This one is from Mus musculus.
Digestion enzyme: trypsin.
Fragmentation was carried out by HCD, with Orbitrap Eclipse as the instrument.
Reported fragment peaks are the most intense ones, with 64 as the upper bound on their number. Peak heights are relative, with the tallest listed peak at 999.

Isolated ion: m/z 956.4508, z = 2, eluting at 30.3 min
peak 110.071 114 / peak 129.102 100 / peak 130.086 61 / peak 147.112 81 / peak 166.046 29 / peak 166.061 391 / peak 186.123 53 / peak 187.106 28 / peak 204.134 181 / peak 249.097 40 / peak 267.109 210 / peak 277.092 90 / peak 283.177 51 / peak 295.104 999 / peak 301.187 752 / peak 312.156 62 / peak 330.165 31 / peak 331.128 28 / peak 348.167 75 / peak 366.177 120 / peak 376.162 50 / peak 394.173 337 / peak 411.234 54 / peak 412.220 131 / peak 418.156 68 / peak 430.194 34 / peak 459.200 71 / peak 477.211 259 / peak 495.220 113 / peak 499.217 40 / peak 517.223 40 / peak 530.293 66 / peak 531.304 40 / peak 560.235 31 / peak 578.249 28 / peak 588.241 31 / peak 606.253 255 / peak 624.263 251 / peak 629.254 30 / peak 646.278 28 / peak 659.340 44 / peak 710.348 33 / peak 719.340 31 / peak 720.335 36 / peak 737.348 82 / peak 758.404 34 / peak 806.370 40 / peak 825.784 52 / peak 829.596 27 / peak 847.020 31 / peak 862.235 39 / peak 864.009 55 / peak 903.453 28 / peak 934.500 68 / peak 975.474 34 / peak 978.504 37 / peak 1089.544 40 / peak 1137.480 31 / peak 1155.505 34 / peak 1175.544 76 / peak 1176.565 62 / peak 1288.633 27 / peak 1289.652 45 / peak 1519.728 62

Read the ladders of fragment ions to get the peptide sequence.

Neutral precursor mass: 1910.887 Da, from m/z 956.4508 at charge 2+.

Series: y; read from: C-terminus; start: water plus a proton (19.018):
y1 147.112: +128.094 = K
y2 204.134: +57.022 = G
y3 301.187: +97.053 = P
y5 530.293: +229.106 = a gap consistent with Q + T
y6 659.340: +129.047 = E
y7 758.404: +99.064 = V
y? 1175.544: +417.140 = a gap that this step does not resolve
y? 1288.633: +113.089 = L/I
MH+ minus the last y ion: 623.26 = a gap that this step does not resolve

b series, reading in from the N-terminus, initial value a proton (1.007):
b1 166.061: +165.054 = H with the terminal +27.99
b2 295.104: +129.043 = E
b3 394.173: +99.069 = V
b4 495.220: +101.047 = T
b5 624.263: +129.043 = E
b6 737.348: +113.085 = L/I

Putting the steps together: (fo)-HEVTEL[gap 417.140]VE[gap 229.106]PGK. This is not a full sequence. L = Leu or Ile.

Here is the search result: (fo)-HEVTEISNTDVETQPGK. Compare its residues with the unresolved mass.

The gap of 417.140 is SNTD, calculated 417.150.
The gap of 229.106 is TQ, calculated 229.106.
Total: 1910.886 Da calculated, 1910.887 Da from the precursor.

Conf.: good
Ion assignments: 110.071: Imm-H, 129.102: y1-H2O, 130.086: y1-NH3, 147.112: y1, 166.061: b1, 186.123: y2-H2O, 187.106: y2-NH3, 204.134: y2, 267.109: a2, 277.092: b2-H2O, 283.177: y3-H2O, 295.104: b2, 301.187: y3, 312.156: internal-EVT-H2O, 330.165: internal-EVT, 331.128: internal-NTD, 366.177: a3, 376.162: b3-H2O, 394.173: b3, 411.234: y4-H2O, 412.220: y4-NH3, 418.156: internal-SNTD, 430.194: internal-NTDV, 477.211: b4-H2O, 495.220: b4, 530.293: y5, 606.253: b5-H2O, 624.263: b5, 659.340: y6, 719.340: b6-H2O, 737.348: b6, 758.404: y7, 806.370: b14^2, 1137.480: b10-NH3, 1175.544: y11, 1288.633: y12